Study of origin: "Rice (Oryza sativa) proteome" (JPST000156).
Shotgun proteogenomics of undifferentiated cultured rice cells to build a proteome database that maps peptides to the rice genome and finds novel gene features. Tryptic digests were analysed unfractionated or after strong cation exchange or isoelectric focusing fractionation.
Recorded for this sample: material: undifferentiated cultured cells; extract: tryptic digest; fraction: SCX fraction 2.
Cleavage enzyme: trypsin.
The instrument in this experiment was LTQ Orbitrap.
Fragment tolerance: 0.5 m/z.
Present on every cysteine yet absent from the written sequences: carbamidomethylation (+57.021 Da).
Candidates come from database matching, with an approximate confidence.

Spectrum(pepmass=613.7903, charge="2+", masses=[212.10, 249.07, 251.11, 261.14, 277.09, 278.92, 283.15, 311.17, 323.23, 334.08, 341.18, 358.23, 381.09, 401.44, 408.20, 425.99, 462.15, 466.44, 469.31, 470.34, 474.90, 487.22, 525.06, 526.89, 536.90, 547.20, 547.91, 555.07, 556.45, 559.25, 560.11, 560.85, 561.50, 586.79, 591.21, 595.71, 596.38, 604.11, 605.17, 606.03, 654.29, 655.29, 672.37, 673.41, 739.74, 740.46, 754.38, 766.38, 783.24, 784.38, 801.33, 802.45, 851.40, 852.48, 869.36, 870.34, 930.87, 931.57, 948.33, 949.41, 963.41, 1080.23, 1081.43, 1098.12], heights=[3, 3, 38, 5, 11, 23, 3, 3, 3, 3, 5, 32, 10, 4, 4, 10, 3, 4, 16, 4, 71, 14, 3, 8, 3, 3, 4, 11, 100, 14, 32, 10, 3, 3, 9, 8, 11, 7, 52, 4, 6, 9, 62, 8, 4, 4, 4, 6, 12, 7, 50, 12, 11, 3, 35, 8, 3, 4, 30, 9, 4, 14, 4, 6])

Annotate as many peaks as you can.
261.14	y2
358.23	y3
487.22	y4
672.37	y6
801.33	y7
948.33	y8
474.90	y8^2+
556.45	y9^2+
278.92	b2
425.99	b3
555.07	b4
869.36	b7
1080.23	b9
341.18	y3-NH3
654.29	y6-H2O
655.29	y6-NH3
783.24	y7-H2O
408.20	b3-H2O
851.40	b7-H2O
251.11	a2
605.17	prec-H2O^2+
673.41	y6 isotope
802.45	y7 isotope
852.48	b7-H2O isotope
870.34	b7 isotope
949.41	y8 isotope

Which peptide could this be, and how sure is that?
DYFEGKEPNK (0.99)

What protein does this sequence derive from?
Heat shock 70 kDa protein BIP1 (BIP1, Q6Z7B0), residues 381 to 390 (other genes whose proteins hold it: 1).

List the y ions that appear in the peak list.
y2, y3, y4, y6, y7, y8 and y9.